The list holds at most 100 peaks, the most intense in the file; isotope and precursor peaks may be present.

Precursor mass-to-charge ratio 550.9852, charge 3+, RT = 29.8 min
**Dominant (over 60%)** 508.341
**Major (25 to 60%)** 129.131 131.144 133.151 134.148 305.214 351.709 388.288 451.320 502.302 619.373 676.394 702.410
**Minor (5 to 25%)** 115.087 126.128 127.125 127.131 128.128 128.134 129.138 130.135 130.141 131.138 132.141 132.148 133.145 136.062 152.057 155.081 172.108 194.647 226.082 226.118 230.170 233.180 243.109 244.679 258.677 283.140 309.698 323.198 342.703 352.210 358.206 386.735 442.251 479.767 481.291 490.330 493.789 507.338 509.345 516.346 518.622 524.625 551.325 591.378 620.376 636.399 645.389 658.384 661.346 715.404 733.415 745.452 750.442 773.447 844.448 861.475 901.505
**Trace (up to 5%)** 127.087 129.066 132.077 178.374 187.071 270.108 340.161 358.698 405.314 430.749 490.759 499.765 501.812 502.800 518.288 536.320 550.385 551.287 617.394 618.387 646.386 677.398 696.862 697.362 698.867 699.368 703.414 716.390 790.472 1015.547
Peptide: K[TMTpro]GEGPQNQGK[TMTpro] (high, 90%) / [TMTpro]-KGEGPQNQGK[TMTpro] (very low, 5%)
Positional isomers that this scan does not fully resolve.
Elemental formula: C58[13C]14H121N17[15N]4O22
Intensity explained: 65%
Taxon: Mus musculus
Order not shown by the fragments: K1-G2
Marked peaks (first sequence): 451.320 [y(1) +K[TMTpro]], 508.341 [y(2) +G], 636.399 [y(3) +Q], 750.442 [y(4) +N], 490.330 [b(2) +K[TMTpro]G], 619.373 [b(3) +E], 676.394 [b(4) +G], 773.447 [b(5) +P], 901.505 [b(6) +Q], 1015.547 [b(7) +N], 618.387 [y(3)-H2O], 733.415 [y(4)-NH3], 861.475 [y(5)-NH3], 479.767 [y(6)-NH3++], 658.384 [b(4)-H2O], 442.251 [b(6)-H2O++], 499.765 [b(7)-NH3++], 405.314 [a(1)], 591.378 [a(3)], 745.452 [a(5)], 127.087 [int. GP-CO], 155.081 [int. GP], 187.071 [int. GE], 226.118 [int. PQ], 243.109 [int. QN], 283.140 [int. GPQ], 340.161 [int. PQN], 305.214 [tag ion], 126.128 [reporter], 127.125 [reporter], 127.131 [reporter], 128.128 [reporter], 128.134 [reporter], 129.131 [reporter], 129.138 [reporter], 130.135 [reporter], 130.141 [reporter], 131.138 [reporter], 131.144 [reporter], 132.141 [reporter], 132.148 [reporter], 133.145 [reporter], 133.151 [reporter], 134.148 [reporter], 509.345 [y(2) 13C], 620.376 [b(3) 13C], 677.398 [b(4) 13C]

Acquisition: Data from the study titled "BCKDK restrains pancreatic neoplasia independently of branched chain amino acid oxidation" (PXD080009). Source organism: Mus musculus. Pancreas ground under liquid nitrogen, lysed with SDC, S-trap tryptic digestion, TMTpro 16-plex labelling, Fe-NTA phosphopeptide enrichment, nanoLC Orbitrap Fusion Lumos with FAIMS, DDA hrMS2. Experimental condition: material: pancreas tissue; extract: phosphopeptide enrichment (Fe-NTA). The digestion used trypsin. Fragmentation was carried out by HCD, with Orbitrap Fusion Lumos as the instrument.